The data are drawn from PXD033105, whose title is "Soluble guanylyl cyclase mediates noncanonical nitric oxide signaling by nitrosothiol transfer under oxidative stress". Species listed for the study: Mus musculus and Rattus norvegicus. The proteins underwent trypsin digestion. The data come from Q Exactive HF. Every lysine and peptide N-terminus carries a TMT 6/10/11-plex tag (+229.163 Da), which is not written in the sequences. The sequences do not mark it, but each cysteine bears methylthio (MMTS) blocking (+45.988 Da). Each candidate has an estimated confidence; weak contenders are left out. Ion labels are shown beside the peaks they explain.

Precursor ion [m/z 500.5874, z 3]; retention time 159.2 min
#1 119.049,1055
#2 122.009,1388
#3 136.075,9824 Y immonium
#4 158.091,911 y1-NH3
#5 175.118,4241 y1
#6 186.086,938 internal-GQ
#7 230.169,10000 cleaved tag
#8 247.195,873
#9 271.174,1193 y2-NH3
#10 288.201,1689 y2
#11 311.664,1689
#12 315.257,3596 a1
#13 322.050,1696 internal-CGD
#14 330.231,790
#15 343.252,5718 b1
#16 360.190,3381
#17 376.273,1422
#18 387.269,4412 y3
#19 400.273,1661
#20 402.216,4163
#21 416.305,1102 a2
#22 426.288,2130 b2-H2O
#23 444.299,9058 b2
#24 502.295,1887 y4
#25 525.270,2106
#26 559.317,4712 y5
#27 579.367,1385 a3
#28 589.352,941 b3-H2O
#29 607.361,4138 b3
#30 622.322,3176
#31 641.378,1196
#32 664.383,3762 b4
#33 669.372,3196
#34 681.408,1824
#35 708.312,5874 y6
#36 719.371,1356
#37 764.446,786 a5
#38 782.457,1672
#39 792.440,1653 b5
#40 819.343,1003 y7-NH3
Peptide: ITYGQCGDVLR
Certainty: 99%
Mods: only the fixed ones | Chemical formula: C61[13C]4H107N16[15N]O19S2 | Precursor mass error: -4.8 ppm | Intensity explained: 73% | Backbone bonds with an ion: 10 of 10 | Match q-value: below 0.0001 | Residues whose order the peaks leave open: none
Likely interfering peptide: GDVPALPPCK/3 at m/z 500.95, with 376.273 = y1 | 402.216 = b2 | 525.270 = y2 | 622.322 = y3 | 669.372 = b5 | 719.371 = y4 | 782.457 = b6